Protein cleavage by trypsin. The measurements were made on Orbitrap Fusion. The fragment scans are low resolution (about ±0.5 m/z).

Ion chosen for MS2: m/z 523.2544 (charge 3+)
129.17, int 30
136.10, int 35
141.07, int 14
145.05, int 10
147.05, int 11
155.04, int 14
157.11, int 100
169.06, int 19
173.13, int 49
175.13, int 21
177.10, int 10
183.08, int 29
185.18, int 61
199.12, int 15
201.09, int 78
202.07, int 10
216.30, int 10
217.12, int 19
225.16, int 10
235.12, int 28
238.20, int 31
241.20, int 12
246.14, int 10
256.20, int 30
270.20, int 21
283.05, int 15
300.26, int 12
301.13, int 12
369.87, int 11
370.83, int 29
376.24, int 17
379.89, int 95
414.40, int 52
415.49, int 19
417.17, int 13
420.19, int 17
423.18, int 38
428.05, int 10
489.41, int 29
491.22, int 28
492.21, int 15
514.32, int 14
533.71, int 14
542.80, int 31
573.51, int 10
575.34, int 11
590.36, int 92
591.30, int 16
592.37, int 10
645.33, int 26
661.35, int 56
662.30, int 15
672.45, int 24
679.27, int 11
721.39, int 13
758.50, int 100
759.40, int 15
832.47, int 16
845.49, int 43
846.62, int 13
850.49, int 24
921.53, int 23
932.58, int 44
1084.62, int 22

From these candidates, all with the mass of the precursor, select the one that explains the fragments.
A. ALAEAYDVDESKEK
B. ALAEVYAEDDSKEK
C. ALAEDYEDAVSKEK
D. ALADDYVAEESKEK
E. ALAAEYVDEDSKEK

Option: B; peptide: ALAEVYAEDDSKEK.

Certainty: confident
Fragment ions: 147.05 = y1, 491.22 = y4, 246.14 = y4^2, 721.39 = y6, 850.49 = y7, 921.53 = y8, 1084.62 = y9, 542.80 = y9^2, 185.18 = b2, 256.20 = b3, 238.20 = b3-18, 157.11 = a2, 136.10 = Y immonium